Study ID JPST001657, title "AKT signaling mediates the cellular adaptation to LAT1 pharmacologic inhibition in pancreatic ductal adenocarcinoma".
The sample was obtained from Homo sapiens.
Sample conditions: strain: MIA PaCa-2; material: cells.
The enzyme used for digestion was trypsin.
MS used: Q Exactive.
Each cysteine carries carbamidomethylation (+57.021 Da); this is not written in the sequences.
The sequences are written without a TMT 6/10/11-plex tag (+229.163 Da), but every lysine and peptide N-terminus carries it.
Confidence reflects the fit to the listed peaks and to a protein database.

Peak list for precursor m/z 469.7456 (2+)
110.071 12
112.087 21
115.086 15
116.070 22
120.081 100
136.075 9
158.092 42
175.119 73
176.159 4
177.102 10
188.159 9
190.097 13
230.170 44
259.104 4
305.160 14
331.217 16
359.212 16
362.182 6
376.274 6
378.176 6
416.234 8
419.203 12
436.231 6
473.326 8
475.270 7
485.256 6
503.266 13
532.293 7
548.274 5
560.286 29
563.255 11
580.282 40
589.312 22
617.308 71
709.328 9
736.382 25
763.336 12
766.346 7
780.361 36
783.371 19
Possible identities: {"EGSGGFR": "90%"}
Mods: only the fixed ones
Formula: C37[13C]4H64N11[15N]O13
Precursor mass error: -5.7 ppm
Bonds covered: 6 of 6
Protein match: Translin-associated protein X (TSNAX, Q99598)
Position in protein: 5-11
Neutral mass: 937.477 Da
Fragment ions: 112.087 (immonium R-NH3), 120.081 (immonium F), 158.092 (y1-NH3), 175.119 (y1), 230.170 (intact tag), 259.104 (int. GSGG), 305.160 (y2-NH3), 331.217 (a1), 359.212 (b1), 362.182 (y3-NH3), 416.234 (b2), 419.203 (y4-NH3), 436.231 (y4), 475.270 (a3), 485.256 (b3-H2O), 503.266 (b3), 532.293 (a4), 560.286 (b4), 563.255 (y6-NH3), 580.282 (y6), 589.312 (a5), 617.308 (b5)